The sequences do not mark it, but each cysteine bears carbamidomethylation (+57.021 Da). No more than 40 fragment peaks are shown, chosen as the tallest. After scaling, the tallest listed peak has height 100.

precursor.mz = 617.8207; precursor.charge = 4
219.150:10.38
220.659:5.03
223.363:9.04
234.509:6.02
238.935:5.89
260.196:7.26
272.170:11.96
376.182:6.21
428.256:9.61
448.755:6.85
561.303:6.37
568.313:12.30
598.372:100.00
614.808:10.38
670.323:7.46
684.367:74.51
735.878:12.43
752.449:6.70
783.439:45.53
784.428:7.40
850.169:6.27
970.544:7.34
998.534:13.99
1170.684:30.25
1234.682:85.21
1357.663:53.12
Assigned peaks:
ion	m/z
y2 +PR	272.170
y5 +PKT	598.372
y7^2 +EK	428.256
y8 +D	970.544
y10^2 +EE	614.808
y11 +E	1357.663
y12^2 +L	735.878
b6	684.367
b7 +V	783.439
b9 +TN	998.534
y11-H2O^2	670.323
Peptide matches:
1) IRLDGEVTNLEEEDEKPKTPR, probability 90%
PTMs: none
Elemental formula: C104H174N30O39
Calculated mass: 2467.2554 Da
Error: -0.7 ppm
Intensity explained: 62%
Bond coverage: 9 of 20
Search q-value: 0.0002
Protein's organism: Nitrososphaera viennensis
Measured neutral mass: 2467.254 Da
Order taken from the database: I1-E6, T8-N9, E15-K16, P17-T19, P20-R21

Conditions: Sampled organism(s): Nitrososphaera viennensis EN76. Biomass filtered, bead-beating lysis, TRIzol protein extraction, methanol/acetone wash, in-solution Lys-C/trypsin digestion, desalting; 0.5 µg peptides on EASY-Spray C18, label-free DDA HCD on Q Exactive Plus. Enzyme used for proteolysis: trypsin. Data were collected on Q Exactive Plus. The software merged each recognised isotope cluster into one peak at charge 1.